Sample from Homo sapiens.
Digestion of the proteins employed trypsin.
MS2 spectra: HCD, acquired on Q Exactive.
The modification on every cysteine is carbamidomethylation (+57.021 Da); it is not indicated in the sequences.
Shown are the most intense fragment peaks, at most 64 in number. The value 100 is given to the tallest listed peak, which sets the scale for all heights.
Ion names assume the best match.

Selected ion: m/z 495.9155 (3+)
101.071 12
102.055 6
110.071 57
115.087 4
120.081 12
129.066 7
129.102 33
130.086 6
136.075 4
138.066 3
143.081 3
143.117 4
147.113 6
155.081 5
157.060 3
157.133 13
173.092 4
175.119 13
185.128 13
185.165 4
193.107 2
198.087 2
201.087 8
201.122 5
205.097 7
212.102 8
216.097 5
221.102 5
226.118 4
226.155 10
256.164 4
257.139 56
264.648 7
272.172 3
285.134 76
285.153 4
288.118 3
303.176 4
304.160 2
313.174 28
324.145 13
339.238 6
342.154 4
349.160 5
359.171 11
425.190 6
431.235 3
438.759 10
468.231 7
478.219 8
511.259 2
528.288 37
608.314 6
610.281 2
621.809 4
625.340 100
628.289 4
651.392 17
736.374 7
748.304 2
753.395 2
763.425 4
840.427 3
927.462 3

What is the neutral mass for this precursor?
Taking the proton mass 1.00728 off the m/z and then multiplying by 3 gives 1484.725 Da.

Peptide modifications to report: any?
None.

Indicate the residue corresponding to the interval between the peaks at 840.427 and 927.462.
The match is serine (S): gap 87.035, residue mass 87.032.

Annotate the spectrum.
imm Q 101.071; imm E 102.055; a2 157.133; y1 175.119; b2 185.128; b3 256.164; y4++ 264.648; internal AES 288.118; y2 303.176; y5++ 313.174; y3 431.235; y4-NH3 511.259; y4 528.288; y5-NH3 608.314; y5 625.340; b7-H2O 628.289; y6-NH3 736.374; y6 753.395; y7 840.427; y8 927.462

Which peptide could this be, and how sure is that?
LAAESSSSQPPQQR, confident

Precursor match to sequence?
Using the theoretical m/z of 495.9146, one obtains an error of +1.8 ppm.

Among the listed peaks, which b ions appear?
b2 and b3.